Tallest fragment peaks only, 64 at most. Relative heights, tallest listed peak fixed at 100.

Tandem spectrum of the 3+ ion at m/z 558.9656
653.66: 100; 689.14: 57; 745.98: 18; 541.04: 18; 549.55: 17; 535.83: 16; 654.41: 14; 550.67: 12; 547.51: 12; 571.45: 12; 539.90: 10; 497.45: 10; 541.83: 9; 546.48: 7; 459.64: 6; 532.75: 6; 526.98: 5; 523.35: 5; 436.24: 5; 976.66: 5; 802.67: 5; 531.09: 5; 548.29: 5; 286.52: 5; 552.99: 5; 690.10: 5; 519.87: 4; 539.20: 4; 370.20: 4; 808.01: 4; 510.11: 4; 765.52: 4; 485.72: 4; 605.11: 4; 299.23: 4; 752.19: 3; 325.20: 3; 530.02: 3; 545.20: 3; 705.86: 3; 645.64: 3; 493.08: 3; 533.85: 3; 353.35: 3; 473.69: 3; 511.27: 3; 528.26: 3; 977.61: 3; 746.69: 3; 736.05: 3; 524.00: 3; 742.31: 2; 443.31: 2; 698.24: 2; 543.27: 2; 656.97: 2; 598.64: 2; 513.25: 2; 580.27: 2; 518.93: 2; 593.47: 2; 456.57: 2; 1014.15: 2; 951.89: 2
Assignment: ANLAPSHWVKPGAGNR [0.90]
Chemical formula: C74H115N25O20 | Calculated monoisotopic mass: 1673.8750 Da | Precursor error: -0.0 ppm | Share of listed intensity explained: 38% | Backbone bonds with an ion: 4 of 15 | Precursor neutral mass: 1673.875 Da | Order taken from the database: A1-N2, P5-K10, P11-R16
What each peak is: 571.45: y6, 653.66: y12++, 689.14: y13++, 497.45: y14+++, 299.23: b3, 370.20: b4

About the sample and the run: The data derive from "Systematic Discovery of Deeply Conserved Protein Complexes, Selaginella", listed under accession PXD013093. Derived from Selaginella moellendorffii. The sample: run type: fraction series; material: green tissue; extract: native protein extract, size exclusion chromatography; fraction: SEC fraction 33. Digestion of the proteins employed trypsin. Acquisition was done on Orbitrap Fusion Lumos. Fragment tolerance: 0.5 m/z.